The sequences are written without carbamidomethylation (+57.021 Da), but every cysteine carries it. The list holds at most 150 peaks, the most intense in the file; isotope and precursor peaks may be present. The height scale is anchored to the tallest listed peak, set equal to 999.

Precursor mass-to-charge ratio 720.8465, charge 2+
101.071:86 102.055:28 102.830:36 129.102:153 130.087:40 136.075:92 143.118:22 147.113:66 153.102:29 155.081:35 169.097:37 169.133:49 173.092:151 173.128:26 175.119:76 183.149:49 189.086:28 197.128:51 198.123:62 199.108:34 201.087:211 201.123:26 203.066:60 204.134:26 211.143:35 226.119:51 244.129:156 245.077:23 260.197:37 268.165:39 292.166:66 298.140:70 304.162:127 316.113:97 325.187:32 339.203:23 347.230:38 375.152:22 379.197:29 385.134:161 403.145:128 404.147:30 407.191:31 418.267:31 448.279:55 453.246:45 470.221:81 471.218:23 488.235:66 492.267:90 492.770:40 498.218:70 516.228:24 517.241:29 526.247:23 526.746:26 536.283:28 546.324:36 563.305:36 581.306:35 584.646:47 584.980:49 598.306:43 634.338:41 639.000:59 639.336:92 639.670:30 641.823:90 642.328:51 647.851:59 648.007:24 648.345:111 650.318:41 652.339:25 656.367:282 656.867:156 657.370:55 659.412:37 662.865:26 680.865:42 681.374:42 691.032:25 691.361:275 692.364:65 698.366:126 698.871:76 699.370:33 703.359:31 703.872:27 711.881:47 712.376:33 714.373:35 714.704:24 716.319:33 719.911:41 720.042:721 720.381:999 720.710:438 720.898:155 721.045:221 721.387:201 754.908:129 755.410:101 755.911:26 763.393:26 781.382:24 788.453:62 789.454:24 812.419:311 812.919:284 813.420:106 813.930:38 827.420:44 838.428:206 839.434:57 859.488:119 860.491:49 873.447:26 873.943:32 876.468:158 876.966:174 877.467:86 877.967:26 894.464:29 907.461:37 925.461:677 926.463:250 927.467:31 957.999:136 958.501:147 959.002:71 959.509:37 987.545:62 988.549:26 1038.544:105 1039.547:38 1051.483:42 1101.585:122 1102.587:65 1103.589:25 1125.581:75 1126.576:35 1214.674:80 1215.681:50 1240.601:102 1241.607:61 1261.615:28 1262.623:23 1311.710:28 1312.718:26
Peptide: AEDSISFGADSTLK, probability 99%
Modified residues: none; Error: +0.3 ppm; Explained intensity: 26%; Bonds covered: 11 of 13; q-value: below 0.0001; Neutral mass: 1439.678 Da
Peak assignments: 147.11 is y1, 260.20 is y2, 448.28 is y4, 563.31 is y5, 634.34 is y6, 691.36 is y7, 838.43 is y8, 925.46 is y9, 1038.54 is y10, 1125.58 is y11, 1240.60 is y12, 201.09 is b2, 316.11 is b3, 403.15 is b4, 516.23 is b5, 129.10 is y1-H2O, 130.09 is y1-NH3, 385.13 is b4-H2O, 498.22 is b5-H2O, 173.09 is a2, 375.15 is a4, 488.24 is a5, 102.06 is immonium E, 404.15 is b4 M+1, 692.36 is y7 M+1, 839.43 is y8 M+1, 926.46 is y9 M+1, 927.47 is y9 M+2, 1039.55 is y10 M+1, 1126.58 is y11 M+1, 1241.61 is y12 M+1

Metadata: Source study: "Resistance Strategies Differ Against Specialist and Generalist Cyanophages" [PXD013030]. Cleavage enzyme: trypsin. Acquisition: HCD on Q Exactive.